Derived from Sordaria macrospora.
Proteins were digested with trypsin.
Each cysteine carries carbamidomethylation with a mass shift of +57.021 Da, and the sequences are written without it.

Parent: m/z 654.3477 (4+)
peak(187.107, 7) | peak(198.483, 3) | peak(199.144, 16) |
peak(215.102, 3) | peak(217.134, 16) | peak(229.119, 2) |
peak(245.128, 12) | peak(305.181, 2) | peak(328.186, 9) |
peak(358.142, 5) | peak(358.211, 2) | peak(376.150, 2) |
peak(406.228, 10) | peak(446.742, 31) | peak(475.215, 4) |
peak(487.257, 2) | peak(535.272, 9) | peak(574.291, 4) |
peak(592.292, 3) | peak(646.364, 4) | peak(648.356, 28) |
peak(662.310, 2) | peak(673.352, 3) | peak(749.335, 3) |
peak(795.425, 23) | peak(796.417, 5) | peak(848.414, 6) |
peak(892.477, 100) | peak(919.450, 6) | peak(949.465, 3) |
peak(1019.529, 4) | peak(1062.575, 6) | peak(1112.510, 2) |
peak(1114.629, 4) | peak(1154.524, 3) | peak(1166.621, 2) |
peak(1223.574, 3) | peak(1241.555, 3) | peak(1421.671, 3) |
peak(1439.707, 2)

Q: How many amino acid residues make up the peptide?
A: Length: 24 residues.

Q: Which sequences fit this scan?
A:
* VVEYTVAKEFADSLGIPFLETSAK	confident

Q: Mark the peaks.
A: b2 at 199.144; internal PF-CO at 217.134; internal VE at 229.119; internal PF at 245.128; y3 at 305.181; b3 at 328.186; internal IPF at 358.211; y4 at 406.228; y8 2+ at 446.742; internal PFLE at 487.257; y5 at 535.272; b5-H2O at 574.291; b5 at 592.292; y6 at 648.356; b6-H2O at 673.352; y7 at 795.425; y8 at 892.477; b9 at 1019.529; y10 at 1062.575; b10 at 1166.621; b13 at 1439.707

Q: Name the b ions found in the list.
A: b2, b3, b5, b9, b10 and b13.

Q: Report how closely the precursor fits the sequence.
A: By calculation the m/z is 654.3467, which means an error of +1.5 ppm.